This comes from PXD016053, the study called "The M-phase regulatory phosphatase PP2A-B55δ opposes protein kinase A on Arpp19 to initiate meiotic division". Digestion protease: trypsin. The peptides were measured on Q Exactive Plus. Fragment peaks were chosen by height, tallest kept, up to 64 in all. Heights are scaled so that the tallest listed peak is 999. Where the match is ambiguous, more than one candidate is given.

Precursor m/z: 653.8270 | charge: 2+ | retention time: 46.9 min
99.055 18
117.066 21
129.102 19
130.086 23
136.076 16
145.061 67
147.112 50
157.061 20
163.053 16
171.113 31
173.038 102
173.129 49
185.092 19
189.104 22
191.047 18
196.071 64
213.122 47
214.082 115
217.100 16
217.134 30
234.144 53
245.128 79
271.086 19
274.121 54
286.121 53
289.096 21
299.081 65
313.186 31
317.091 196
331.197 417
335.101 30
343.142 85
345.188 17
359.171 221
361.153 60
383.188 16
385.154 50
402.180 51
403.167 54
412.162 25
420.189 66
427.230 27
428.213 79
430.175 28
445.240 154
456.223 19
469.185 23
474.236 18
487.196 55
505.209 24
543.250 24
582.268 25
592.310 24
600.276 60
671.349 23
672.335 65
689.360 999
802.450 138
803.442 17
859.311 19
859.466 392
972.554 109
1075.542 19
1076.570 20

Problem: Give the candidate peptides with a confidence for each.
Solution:
1. GSSCLGLPFNPSK, 99%

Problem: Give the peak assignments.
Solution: 689.360 = y6, 331.197 = y3, 859.466 = y8, 359.171 = int. PFN, 317.091 = b4-H2O, 445.240 = y4, 802.450 = y7, 214.082 = b3-H2O, 972.554 = y9, 173.038 = int. SC-H2O, 245.128 = int. PF, 428.213 = y4-NH3, 145.061 = b2, 672.335 = y6-NH3, 600.276 = b7-H2O, 361.153 = int. SCLG, 487.196 = b6-H2O, 274.121 = int. CLG, 234.144 = y2, 147.112 = y1, 171.113 = int. LG, 313.186 = y3-H2O, 217.134 = int. PF-CO, 335.101 = b4, 430.175 = b5-H2O, 427.230 = y4-H2O, 505.209 = b6, 592.310 = y5, 130.086 = y1-NH3, 671.349 = y6-H2O, 189.104 = int. CL-CO, 117.066 = a2, 129.102 = y1-H2O, 1075.542 = y10, 456.223 = int. PFNP, 185.092 = int. PS, 191.047 = int. SC, 345.188 = y6(2+), 163.053 = int. SC-CO, 217.100 = int. CL

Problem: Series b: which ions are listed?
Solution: b2, b4 and b6.

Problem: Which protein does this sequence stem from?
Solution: Geranylgeranyl transferase type-1 subunit beta (XELAEV_18007995mg, A0A974E2Y0), residues 92 to 104; the same sequence is also encoded elsewhere (other genes: 3).